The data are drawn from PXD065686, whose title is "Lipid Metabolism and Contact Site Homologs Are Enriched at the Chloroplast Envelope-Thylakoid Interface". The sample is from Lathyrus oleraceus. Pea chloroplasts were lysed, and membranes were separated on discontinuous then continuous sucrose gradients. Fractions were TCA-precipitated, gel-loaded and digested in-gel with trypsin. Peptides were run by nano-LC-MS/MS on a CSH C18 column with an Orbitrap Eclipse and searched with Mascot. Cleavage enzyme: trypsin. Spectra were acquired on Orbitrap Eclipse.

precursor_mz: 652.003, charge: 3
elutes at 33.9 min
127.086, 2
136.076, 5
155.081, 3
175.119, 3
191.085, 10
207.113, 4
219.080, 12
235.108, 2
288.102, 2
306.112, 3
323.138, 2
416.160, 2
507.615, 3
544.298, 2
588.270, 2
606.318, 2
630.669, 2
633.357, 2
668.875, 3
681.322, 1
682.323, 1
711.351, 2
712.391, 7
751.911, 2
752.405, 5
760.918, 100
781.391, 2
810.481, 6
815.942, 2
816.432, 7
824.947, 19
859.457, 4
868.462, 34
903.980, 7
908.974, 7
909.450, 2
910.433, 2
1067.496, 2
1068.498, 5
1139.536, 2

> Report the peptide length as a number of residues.
Residues: 18.

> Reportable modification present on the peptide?
Yes, the following: oxidation on M1.

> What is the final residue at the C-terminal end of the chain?
Residue: arginine (R).

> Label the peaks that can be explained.
- y1 +R, 175.119
- y7, 810.481
- y11^2, 633.357
- y12^2 +A, 668.875
- y13^2 +S, 712.391
- y14^2 +P, 760.918
- y15^2 +Q, 824.947
- y16^2 +S, 868.462
- y17^2 +A, 903.980
- b2 +M[Oxidation]A, 219.080
- b3 +S, 306.112
- y14-H2O^2, 751.911
- y14-NH3^2, 752.405
- y15-H2O^2, 815.942
- y15-NH3^2, 816.432
- y16-H2O^2, 859.457
- b2-CH4SO, 155.081
- b3-H2O, 288.102
- b4-H2O, 416.160
- a2, 191.085
- parent-CH4SO^3, 630.669

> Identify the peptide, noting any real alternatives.
M[Oxidation]ASQPSANNARPPTVQIR 99%

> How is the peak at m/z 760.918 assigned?
At m/z 760.918 the ion is y14^2, which denotes the last 14 residues (PSANNARPPTVQIR), charge 2+.